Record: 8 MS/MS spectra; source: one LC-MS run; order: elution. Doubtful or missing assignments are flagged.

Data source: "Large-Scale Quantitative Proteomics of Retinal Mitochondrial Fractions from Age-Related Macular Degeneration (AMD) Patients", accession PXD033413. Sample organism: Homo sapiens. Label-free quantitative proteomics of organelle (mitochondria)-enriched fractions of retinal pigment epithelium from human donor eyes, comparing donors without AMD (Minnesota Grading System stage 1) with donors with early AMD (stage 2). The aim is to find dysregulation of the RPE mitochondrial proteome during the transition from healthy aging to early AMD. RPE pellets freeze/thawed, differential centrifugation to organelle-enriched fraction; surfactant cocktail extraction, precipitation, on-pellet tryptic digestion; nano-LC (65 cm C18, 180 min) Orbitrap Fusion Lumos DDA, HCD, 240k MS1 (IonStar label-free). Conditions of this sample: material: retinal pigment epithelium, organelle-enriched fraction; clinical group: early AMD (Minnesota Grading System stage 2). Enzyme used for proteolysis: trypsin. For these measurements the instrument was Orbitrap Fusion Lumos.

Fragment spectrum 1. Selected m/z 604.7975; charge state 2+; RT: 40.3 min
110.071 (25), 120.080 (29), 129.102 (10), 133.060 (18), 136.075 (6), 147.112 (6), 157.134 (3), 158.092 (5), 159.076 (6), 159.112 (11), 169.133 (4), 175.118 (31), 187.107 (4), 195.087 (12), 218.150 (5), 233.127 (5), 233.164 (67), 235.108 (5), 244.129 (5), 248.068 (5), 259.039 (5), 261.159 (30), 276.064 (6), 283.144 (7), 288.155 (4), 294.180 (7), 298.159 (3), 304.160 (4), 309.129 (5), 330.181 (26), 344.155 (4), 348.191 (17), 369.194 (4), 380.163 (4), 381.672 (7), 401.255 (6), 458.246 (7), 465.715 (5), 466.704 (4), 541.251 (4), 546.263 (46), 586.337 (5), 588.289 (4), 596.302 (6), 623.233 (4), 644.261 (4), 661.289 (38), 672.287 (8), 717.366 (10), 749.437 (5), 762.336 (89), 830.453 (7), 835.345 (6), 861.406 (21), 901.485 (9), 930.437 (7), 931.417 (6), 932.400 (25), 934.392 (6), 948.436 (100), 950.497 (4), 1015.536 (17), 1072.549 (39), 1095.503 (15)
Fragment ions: {"120.080": "imm(F)", "129.102": "y1-H2O+", "147.112": "y1+", "187.107": "y2-NH3+", "233.164": "a2+", "261.159": "b2+", "465.715": "y9-H2O++", "931.417": "y9-NH3+", "948.436": "y9+", "1095.503": "y10+"}
ID: IFVNQDSNSGK
Confidence: about even
Not ruled out: none
Measured neutral mass: 1207.580 Da
Probable co-eluting peptide: HGNALWLNER, 2+, precursor 605.31. Ions: y1+ 175.118, b2+ 195.087, y2+ 304.160, b3+ 309.129, y5+ 717.366, y6+ 830.453, y7+ 901.485, y8+ 1015.536, y9+ 1072.549

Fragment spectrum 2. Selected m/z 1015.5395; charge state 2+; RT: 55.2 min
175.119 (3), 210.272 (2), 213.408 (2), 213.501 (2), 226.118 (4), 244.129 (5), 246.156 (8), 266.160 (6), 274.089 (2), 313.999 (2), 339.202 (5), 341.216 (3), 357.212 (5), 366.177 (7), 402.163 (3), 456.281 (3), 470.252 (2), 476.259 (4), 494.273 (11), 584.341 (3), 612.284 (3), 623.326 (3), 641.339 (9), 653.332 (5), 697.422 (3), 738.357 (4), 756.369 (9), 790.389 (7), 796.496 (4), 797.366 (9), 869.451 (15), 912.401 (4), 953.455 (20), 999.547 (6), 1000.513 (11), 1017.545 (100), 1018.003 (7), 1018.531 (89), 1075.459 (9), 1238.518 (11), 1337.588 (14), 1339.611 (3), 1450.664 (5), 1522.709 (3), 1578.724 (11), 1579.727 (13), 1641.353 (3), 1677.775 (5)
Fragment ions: no assignments
ID: none found
Measured neutral mass: 2029.064 Da

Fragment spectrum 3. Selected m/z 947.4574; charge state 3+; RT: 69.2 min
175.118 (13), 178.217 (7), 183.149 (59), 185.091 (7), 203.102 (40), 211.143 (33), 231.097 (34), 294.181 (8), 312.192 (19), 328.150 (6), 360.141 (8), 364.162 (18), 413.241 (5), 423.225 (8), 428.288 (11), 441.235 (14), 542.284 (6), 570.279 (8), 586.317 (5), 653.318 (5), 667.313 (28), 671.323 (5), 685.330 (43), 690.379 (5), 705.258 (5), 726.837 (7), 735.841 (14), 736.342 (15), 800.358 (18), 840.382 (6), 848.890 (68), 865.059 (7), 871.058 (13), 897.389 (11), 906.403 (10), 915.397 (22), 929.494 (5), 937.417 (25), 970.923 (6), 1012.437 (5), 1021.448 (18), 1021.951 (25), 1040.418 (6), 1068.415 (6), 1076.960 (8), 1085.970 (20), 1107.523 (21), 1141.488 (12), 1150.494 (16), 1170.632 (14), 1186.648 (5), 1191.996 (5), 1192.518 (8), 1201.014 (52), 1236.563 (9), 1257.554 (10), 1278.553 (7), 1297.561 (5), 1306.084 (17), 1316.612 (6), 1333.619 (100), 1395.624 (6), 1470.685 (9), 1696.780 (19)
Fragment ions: no assignments
ID: not identified
Measured neutral mass: 2839.350 Da
Several fragments fit a peptide of similar m/z: TEPLTEETEDPEHPEGIHDSFFER, 3+, precursor 947.75. Ions: y1+ 175.118, b2+ 231.097, b3+ 328.150, b4+ 441.235, b5+ 542.284, b6+ 671.323, y5+ 685.330, y6+ 800.358, y7+ 937.417, y9+ 1107.523, y10+ 1236.563, y11+ 1333.619, y12+ 1470.685, y14+ 1696.780

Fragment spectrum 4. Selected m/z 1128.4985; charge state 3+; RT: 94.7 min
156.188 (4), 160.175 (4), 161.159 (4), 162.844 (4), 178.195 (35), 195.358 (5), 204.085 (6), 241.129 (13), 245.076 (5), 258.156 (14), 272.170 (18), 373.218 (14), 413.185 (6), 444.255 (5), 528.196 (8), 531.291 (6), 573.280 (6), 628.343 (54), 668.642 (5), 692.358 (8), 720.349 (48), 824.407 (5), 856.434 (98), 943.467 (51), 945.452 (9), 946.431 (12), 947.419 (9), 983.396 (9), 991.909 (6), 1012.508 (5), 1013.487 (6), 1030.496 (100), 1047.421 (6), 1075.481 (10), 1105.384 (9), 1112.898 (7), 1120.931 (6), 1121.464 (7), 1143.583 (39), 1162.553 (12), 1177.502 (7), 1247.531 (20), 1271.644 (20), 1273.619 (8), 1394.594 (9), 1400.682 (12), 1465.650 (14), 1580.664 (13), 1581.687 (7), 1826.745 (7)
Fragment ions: no assignments
ID: not identified
Measured neutral mass: 3382.474 Da
Several fragments fit a peptide of similar m/z: TRPSMFPEEGDFADEDSAEQLSSPMPSATPR, 3+, precursor 1128.16. Ions: b2+ 258.156, y2+ 272.170, y3+ 373.218, y4+ 444.255, y5+ 531.291, b5+ 573.280, y6+ 628.343, b6+ 720.349, y8+ 856.434, y9+ 943.467, y10+ 1030.496, b9+ 1075.481, y11+ 1143.583, b11+ 1247.531, y12+ 1271.644, y13+ 1400.682, b13+ 1465.650, b14+ 1580.664

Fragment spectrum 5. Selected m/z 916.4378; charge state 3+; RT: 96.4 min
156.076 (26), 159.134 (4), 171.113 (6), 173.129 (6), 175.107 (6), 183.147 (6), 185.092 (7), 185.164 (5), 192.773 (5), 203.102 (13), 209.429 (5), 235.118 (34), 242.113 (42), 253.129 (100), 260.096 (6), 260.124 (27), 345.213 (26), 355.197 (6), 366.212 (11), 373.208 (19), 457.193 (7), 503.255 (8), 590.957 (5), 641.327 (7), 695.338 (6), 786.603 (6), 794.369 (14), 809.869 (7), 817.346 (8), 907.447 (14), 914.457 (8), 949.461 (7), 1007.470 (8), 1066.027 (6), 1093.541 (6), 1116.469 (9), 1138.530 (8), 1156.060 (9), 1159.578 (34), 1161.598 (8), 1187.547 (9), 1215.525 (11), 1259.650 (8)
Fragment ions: no assignments
ID: no confident match
Measured neutral mass: 2746.292 Da

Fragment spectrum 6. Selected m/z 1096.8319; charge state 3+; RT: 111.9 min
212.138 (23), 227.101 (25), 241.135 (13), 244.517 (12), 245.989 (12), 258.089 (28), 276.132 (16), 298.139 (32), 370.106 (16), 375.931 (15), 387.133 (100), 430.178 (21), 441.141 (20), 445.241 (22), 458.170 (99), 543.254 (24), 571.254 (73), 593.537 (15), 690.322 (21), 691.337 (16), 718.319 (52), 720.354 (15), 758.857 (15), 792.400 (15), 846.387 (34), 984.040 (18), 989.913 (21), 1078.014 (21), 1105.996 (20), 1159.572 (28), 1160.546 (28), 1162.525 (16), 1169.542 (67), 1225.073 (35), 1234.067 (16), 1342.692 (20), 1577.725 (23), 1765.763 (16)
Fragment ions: no assignments
ID: unidentified
Measured neutral mass: 3287.474 Da

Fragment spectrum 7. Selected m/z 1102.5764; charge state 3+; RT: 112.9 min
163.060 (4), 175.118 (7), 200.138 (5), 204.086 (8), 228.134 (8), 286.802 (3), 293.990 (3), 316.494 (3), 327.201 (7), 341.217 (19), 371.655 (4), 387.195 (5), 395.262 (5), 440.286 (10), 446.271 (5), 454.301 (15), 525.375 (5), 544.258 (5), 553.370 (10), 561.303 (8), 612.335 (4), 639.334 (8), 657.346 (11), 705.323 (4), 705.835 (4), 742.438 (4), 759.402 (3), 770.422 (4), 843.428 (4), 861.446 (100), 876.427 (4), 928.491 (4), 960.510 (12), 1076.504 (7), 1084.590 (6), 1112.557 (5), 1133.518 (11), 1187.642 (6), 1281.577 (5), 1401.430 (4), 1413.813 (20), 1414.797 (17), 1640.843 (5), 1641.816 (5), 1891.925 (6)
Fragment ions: no assignments
ID: no reliable match
Measured neutral mass: 3304.707 Da

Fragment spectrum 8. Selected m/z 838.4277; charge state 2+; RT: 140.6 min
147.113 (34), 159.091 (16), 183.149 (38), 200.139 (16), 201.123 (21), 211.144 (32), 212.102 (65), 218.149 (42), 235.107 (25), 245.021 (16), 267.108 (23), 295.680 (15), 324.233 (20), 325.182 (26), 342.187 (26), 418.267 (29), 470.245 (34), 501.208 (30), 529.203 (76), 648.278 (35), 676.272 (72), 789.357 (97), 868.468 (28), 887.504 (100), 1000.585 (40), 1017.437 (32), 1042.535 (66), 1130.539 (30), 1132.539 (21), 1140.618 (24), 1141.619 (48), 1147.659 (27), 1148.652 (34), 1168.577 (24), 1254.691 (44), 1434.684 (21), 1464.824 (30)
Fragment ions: no assignments
ID: unassigned
Measured neutral mass: 1674.841 Da